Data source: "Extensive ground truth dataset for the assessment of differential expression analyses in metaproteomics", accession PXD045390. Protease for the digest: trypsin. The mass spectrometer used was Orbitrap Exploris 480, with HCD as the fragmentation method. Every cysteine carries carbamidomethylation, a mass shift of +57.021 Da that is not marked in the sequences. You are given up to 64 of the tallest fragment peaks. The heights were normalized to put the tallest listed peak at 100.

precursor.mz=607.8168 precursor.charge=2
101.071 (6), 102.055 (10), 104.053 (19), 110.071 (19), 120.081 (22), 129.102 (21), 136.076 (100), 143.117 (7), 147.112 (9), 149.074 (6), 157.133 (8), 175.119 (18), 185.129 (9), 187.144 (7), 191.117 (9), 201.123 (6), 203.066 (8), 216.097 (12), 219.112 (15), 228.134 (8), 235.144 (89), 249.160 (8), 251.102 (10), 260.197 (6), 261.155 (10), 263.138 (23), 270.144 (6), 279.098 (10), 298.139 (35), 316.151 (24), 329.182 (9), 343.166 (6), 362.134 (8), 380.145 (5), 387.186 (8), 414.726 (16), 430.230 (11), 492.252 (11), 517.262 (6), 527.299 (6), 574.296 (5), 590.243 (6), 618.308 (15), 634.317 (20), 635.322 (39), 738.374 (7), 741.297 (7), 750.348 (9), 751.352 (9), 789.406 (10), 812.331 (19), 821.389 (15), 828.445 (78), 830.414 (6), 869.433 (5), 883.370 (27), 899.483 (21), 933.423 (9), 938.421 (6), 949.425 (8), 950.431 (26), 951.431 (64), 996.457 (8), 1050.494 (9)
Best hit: DSIAPITSPDAK
Reliability: very strong, 99%
Modifications: none; Calculated monoisotopic mass: 1213.6190 Da; Mass error: +0.0 ppm; Backbone bonds with an ion: 7 of 11; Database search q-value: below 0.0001; Species: Rhizobium johnstonii; Order taken from the database: D1-S2, P5-I6, P9-A11
Peak annotations: 129.102 y1-H2O | 147.112 y1 | 201.123 y2-NH3 | 203.066 b2 | 298.139 b3-H2O | 316.151 b3 | 387.186 b4 | 414.726 y8++ | 430.230 y4 | 517.262 y5 | 618.308 y6 | 828.445 y8 | 899.483 y9
Further peaks fit a co-eluting peptide: FAIAAECYNR/2 at m/z 607.79, with 175.119 y1 | 219.112 b2 | 741.297 y5 | 812.331 y6 | 883.370 y7 | 996.457 y8